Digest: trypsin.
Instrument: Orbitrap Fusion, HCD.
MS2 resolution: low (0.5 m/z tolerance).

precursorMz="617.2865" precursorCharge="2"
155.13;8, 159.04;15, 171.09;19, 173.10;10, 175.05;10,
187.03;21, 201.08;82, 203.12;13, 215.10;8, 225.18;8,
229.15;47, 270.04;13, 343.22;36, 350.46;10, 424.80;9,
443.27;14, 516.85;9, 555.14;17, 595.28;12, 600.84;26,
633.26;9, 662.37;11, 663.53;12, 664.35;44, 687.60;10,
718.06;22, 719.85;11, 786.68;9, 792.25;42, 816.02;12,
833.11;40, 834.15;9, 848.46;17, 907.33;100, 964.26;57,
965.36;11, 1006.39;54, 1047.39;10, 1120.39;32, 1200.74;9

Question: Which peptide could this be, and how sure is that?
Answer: LGVMDYYNMK (confident, 99%)

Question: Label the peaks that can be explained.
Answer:
b2: 171.09
b3: 270.04
y4: 555.14
y5: 718.06
y6: 833.11
y6 M+1: 834.15
y7: 964.26
y7 M+1: 965.36
y9: 1120.39

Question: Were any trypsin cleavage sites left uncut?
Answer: Zero missed sites.

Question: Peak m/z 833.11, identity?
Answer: Peak at m/z 833.11, assigned y6: the last 6 residues (DYYNMK), charge 1+.